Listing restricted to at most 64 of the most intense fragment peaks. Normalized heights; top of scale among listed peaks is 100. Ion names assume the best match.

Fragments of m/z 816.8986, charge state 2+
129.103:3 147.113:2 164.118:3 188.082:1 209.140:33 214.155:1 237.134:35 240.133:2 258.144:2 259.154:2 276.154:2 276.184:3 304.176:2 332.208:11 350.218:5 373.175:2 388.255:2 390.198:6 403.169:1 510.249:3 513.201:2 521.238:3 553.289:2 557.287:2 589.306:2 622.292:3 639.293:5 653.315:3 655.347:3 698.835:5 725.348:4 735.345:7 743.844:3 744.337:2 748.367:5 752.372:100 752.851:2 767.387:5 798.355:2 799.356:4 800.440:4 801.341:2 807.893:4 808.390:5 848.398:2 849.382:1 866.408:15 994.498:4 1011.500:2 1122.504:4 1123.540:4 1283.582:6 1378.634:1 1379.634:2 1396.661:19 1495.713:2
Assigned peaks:
- y1-H2O, 129.103
- y1, 147.113
- a2, 209.140
- b2, 237.134
- y2-H2O, 258.144
- y2, 276.154
- b3-H2O, 332.208
- b3, 350.218
- y3-NH3, 373.175
- y3, 390.198
- b4, 510.249
- y4, 521.238
- y5, 622.292
- b5, 639.293
- y11^2, 698.835
- b12^2, 743.844
- y12^2, 748.367
- b6, 767.387
- parent-H2O^2, 807.893
- parent-NH3^2, 808.390
- y7-H2O, 848.398
- y7-NH3, 849.382
- y7, 866.408
- y8, 994.498
- b8, 1011.500
- y9, 1123.540
- y10, 1283.582
- y11-H2O, 1378.634
- y11-NH3, 1379.634
- y11, 1396.661
- y12, 1495.713
Assignment: HVLC(+57.02)EKPFTMNEK [firm]
Formula: C71H113N19O21S2
Calculated monoisotopic mass: 1631.7800 Da
Precursor error: +1.6 ppm
Share of listed intensity explained: 55%
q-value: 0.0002
Source protein: Trans-1,2-dihydrobenzene-1,2-diol dehydrogenase (PSYICH_LOCUS4886, A0A9P0CIA7)
Protein positions: 92-104
Neutral mass: 1631.783 Da
Order taken from the database: P7-F8

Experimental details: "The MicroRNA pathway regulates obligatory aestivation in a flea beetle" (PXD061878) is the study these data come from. Biological source: Psylliodes chrysocephalus. The sample: material: whole body, adult females (pool of 4). Peptides were generated by digestion with trypsin. Setup: Q Exactive, HCD.